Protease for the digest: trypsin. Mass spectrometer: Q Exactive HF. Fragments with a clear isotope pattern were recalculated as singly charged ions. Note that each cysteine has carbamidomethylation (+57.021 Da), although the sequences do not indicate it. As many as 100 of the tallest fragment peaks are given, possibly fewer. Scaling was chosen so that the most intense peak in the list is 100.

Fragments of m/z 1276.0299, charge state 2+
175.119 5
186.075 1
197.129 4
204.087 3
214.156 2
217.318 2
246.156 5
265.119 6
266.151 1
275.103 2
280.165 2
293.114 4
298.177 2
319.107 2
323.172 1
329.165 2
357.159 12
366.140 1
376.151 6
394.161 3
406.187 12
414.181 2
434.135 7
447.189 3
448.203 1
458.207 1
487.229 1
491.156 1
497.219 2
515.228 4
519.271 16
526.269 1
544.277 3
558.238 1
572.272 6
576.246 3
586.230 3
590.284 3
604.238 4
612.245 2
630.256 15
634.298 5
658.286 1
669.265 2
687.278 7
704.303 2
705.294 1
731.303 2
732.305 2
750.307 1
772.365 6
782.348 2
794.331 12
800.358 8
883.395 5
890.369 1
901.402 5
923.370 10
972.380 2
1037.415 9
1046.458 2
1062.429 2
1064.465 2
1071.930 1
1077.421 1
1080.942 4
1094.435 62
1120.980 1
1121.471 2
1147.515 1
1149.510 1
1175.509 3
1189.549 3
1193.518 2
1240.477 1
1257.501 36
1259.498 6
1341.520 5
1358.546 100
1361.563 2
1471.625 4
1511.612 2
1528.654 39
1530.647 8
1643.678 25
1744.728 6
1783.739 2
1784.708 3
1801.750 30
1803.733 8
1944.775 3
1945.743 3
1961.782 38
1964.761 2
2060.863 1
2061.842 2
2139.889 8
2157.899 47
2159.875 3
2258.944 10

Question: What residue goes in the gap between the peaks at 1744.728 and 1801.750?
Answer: The two peaks differ by 57.022; this matches glycine (G), residue mass 57.021.

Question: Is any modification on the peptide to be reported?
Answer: None to report.

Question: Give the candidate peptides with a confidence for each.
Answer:
* EYTPVCGTDGITYGNECDLCAR, 99%

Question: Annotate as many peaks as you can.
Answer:
175.119: y1
197.129: int PV
246.156: y2
265.119: a2
275.103: b2-H2O
280.165: int TPV-H2O
293.114: b2
298.177: int TPV
319.107: int CGT
357.159: int PVC
376.151: b3-H2O
394.161: b3
406.187: y3
414.181: int PVCG
434.135: int CGTD
458.207: int TPVC
515.228: int PVCGT
519.271: y4
572.272: b5-H2O
590.284: b5
630.256: int PVCGTD
634.298: y5
732.305: b6-H2O
750.307: b6
794.331: y6
890.369: b8-H2O
923.370: y7
972.380: y17-H2O 2+
1037.415: y8
1062.429: b10-H2O
1094.435: y9
1120.980: y20-H2O 2+
1121.471: y20-NH3 2+
1175.509: b11-H2O
1193.518: b11
1240.477: y10-NH3
1257.501: y10
1341.520: y11-NH3
1358.546: y11
1471.625: y12
1528.654: y13
1643.678: y14
1744.728: y15
1783.739: y16-H2O
1784.708: y16-NH3
1801.750: y16
1961.782: y17
2060.863: y18
2139.889: y19-H2O
2157.899: y19
2258.944: y20

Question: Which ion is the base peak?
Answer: The ion observed at m/z 1358.546 is y11. It represents the last 11 residues (TYGNECDLCAR), charge 1+.